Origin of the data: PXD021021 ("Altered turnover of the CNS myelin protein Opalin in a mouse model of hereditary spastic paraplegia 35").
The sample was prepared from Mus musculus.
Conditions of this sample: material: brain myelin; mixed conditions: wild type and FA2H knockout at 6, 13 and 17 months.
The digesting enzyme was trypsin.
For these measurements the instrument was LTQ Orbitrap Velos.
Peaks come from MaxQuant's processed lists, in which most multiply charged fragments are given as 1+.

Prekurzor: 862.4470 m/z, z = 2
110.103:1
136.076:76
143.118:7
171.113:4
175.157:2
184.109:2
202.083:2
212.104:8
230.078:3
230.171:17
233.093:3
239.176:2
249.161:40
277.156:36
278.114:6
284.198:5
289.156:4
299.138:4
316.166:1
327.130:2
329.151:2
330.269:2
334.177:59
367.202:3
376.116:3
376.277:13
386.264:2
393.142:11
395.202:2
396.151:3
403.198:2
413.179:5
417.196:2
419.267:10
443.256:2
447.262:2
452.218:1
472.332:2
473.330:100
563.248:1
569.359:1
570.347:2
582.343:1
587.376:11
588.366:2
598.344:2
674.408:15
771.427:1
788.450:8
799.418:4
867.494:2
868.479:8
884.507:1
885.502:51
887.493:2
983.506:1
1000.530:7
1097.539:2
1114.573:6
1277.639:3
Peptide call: YLGLYNDPNSNPK(tmt), near certain
Chemical formula: C75[13C]4H119N18[15N]O24; Monoisotopic mass: 1722.8780 Da; Share of listed intensity explained: 92%; Backbone bonds with an ion: 11 of 12; Precursor neutral mass: 1722.879 Da
Assigned peaks:
| m/z | ion |
|---|---|
| 136.076 | Imm-Y |
| 143.118 | int LG-CO |
| 171.113 | int LG |
| 184.109 | int PN-CO |
| 202.083 | int NS |
| 212.104 | int PN |
| 230.078 | int ND |
| 230.171 | cleaved tag |
| 249.161 | a2+ |
| 277.156 | b2+ |
| 278.114 | int YN |
| 284.198 | int LGL |
| 299.138 | int PNS |
| 316.166 | b3-H2O+ |
| 327.130 | int NDP |
| 334.177 | b3+ |
| 376.277 | y1+ |
| 393.142 | int YND |
| 413.179 | int PNSN |
| 419.267 | a4+ |
| 443.256 | y6++ |
| 447.262 | b4+ |
| 473.330 | y2+ |
| 569.359 | y3-H2O+ |
| 570.347 | y3-NH3+ |
| 587.376 | y3+ |
| 674.408 | y4+ |
| 771.427 | y5-NH3+ |
| 788.450 | y5+ |
| 867.494 | y6-H2O+ |
| 868.479 | y6-NH3+ |
| 885.502 | y6+ |
| 983.506 | y7-NH3+ |
| 1000.530 | y7+ |
| 1097.539 | y8-NH3+ |
| 1114.573 | y8+ |
| 1277.639 | y9+ |